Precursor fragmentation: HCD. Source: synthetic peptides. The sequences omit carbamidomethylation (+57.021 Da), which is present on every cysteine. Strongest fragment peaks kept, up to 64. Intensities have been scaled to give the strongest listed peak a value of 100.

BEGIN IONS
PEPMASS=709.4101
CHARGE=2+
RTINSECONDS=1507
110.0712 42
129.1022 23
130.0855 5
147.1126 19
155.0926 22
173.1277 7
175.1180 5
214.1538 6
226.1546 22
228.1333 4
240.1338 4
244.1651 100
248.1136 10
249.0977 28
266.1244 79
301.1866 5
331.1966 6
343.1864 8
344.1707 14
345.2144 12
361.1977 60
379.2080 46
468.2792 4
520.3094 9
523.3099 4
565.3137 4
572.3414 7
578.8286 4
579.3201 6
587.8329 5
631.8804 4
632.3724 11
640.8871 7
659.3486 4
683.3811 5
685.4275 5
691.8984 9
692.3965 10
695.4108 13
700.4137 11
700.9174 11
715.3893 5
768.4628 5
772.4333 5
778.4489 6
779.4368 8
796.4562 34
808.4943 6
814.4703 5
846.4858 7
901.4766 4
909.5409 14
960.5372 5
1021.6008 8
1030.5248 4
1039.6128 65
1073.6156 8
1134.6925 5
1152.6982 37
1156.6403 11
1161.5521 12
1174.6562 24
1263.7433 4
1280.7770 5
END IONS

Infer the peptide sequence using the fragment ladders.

With m/z 709.4101 and charge 2+, the precursor has a neutral mass of 1416.806 Da.

y ladder, starting at 19.018 for water plus a proton, read from the C-terminus:
y1 147.1126: +128.0948 = K
y2 244.1651: +97.0525 = P
y3 345.2144: +101.0493 = T
y5 572.3414: +227.1270 = maybe A + R, or L/I + N, or Q + V; order not shown
y6 685.4275: +113.0861 = L/I
y7 814.4703: +129.0428 = E
y9 1039.6128: +225.1425 = maybe K + P; order not shown
y10 1152.6982: +113.0854 = L/I
Last y -> MH+ (whole peptide): 265.11 = maybe H + Q; order not shown

b ladder from the N-terminus, baseline proton = 1.007:
b2 266.1244: +265.1171 = maybe H + Q; order not shown
b3 379.2080: +113.0836 = L/I
b 846.4858: +467.2778 = an unassigned stretch
b 960.5372: +114.0514 = N
b 1073.6156: +113.0784 = L/I
b 1174.6562: +101.0406 = T
MH+ minus water minus the last b ion: 225.15 = maybe K + P; order not shown

Combined: {265.1171}L{225.1425}ELNLTPK. These steps give only the mass of each gap. Any L could be I.

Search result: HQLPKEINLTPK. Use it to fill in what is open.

HQ weighs 265.117, for the gap of 265.1171.
PK weighs 225.148, for the gap of 225.1425.
Whole peptide: calculated 1416.809 Da, measured 1416.806.

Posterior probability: 0.99
Fragment ions: 147.1126 [y(1)], 244.1651 [y(2)], 345.2144 [y(3)], 572.3414 [y(5)], 685.4275 [y(6)], 814.4703 [y(7)], 1039.6128 [y(9)], 520.3094 [y(9) 2+], 1152.6982 [y(10)], 1280.7770 [y(11)], 640.8871 [y(11) 2+], 266.1244 [b(2)], 379.2080 [b(3)], 846.4858 [b(7)], 960.5372 [b(8)], 1073.6156 [b(9)], 1174.6562 [b(10)], 587.8329 [b(10) 2+], 129.1022 [y(1)-H2O], 130.0855 [y(1)-NH3], 226.1546 [y(2)-H2O], 796.4562 [y(7)-H2O], 1021.6008 [y(9)-H2O], 1134.6925 [y(10)-H2O], 1263.7433 [y(11)-NH3], 631.8804 [y(11)-H2O 2+], 632.3724 [y(11)-NH3 2+], 248.1136 [b(2)-H2O], 249.0977 [b(2)-NH3], 361.1977 [b(3)-H2O], 715.3893 [b(6)-H2O], 1156.6403 [b(10)-H2O], 578.8286 [b(10)-H2O 2+], 579.3201 [b(10)-NH3 2+], 700.4137 [parent-H2O 2+], 228.1333 [int. IN], 468.2792 [int. LPKE], 695.4108 [int. PKEINL], 110.0712 [immonium H], 700.9174 [parent-H2O 2+ isotope]